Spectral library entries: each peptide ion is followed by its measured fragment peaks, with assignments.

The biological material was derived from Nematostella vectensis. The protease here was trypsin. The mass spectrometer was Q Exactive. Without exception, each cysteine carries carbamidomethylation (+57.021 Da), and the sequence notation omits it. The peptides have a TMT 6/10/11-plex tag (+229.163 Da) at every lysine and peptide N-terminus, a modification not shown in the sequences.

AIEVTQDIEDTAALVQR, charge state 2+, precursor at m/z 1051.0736
-----
    110.071 ... 11
    112.087 ... 5 "imm R-NH3"
    120.081 ... 8
    136.075 ... 7
    140.047 ... 10
    158.092 ... 7 "y1-NH3"
    168.066 ... 5
    175.119 ... 50 "y1"
    176.160 ... 8
    188.159 ... 5
    202.107 ... 5
    228.135 ... 6 "internal-VQ"
    230.170 ... 64 "intact tag"
    244.092 ... 5 "internal-QD"
    273.212 ... 27 "a1"
    286.150 ... 9 "y2-NH3"
    300.203 ... 6
    301.207 ... 76 "b1"
    303.178 ... 8 "y2"
    345.140 ... 8 "internal-TQD"
    376.276 ... 13
    386.295 ... 20 "a2"
    402.245 ... 8 "y3"
    414.291 ... 44 "b2"
    493.774 ... 9
    515.338 ... 20
    543.333 ... 100 "b3"
    550.314 ... 6
    586.367 ... 7 "y5"
    614.408 ... 10 "a4"
    642.401 ... 45 "b4"
    657.404 ... 7 "y6"
    713.866 ... 10
    714.425 ... 5
    722.875 ... 9
    743.450 ... 18 "b5"
    749.387 ... 7
    758.450 ... 88 "y7"
    853.497 ... 6 "b6-H2O"
    856.443 ... 4 "y8-NH3"
    871.504 ... 14 "b6"
    873.476 ... 21 "y8"
    986.532 ... 56 "b7"
    1002.519 ... 15 "y9"
    1029.054 ... 7
    1099.617 ... 22 "b8"
    1115.602 ... 53 "y10"
    1228.665 ... 7 "b9"
    1230.631 ... 16 "y11"
    1341.651 ... 8 "y12-NH3"
    1343.686 ... 25 "b10"
    1358.690 ... 18 "y12"
    1459.734 ... 52 "y13"
    1515.765 ... 9 "b12"
    1558.806 ... 28 "y14"
    1586.805 ... 12 "b13"
    1687.843 ... 31 "y15"
    1800.932 ... 23 "y16"
    1871.953 ... 7
    1925.982 ... 7
    1943.007 ... 15
    1944.004 ... 45
    1946.021 ... 5
    2083.122 ... 13
-----
ID confidence: very high

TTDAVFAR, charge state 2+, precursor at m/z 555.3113
-----
    101.071 ... 4
    110.071 ... 23
    112.087 ... 14 "imm R-NH3"
    114.066 ... 7
    115.086 ... 10
    116.070 ... 12
    120.080 ... 56 "imm F"
    136.075 ... 10
    157.107 ... 4 "y1-H2O"
    158.092 ... 27 "y1-NH3"
    158.135 ... 4
    171.112 ... 3 "internal-AV"
    173.128 ... 3
    175.118 ... 100 "y1"
    176.159 ... 15
    186.086 ... 6
    188.159 ... 13
    191.117 ... 7 "internal-FA-CO"
    213.122 ... 7
    219.112 ... 8 "internal-FA"
    229.129 ... 17 "y2-NH3"
    230.169 ... 65 "intact tag"
    232.139 ... 4
    246.155 ... 7 "y2"
    248.179 ... 6
    266.691 ... 5
    271.176 ... 4
    287.190 ... 5
    288.117 ... 4 "internal-TDA"
    303.222 ... 8 "a1"
    315.258 ... 4
    331.217 ... 12 "b1"
    343.253 ... 14
    375.233 ... 13
    376.196 ... 18 "y3-NH3"
    376.274 ... 10
    393.223 ... 5 "y3"
    489.359 ... 4
    492.252 ... 4
    523.317 ... 38
    533.295 ... 14
    537.262 ... 4
    538.295 ... 5
    542.312 ... 6
    546.305 ... 10 "precursor-H2O++"
    563.328 ... 65 "y5"
    618.327 ... 57 "b4"
    678.353 ... 6 "y6"
    689.400 ... 14 "a5"
    717.394 ... 59 "b5"
    735.332 ... 12
    779.402 ... 13 "y7"
    810.436 ... 5
    822.361 ... 7
    836.474 ... 6 "a6"
    864.462 ... 20 "b6"
    880.453 ... 13
    888.497 ... 9
    908.455 ... 7
    934.473 ... 11
    935.514 ... 6
    951.491 ... 23
    952.488 ... 85
    1093.573 ... 56
-----
ID confidence: very high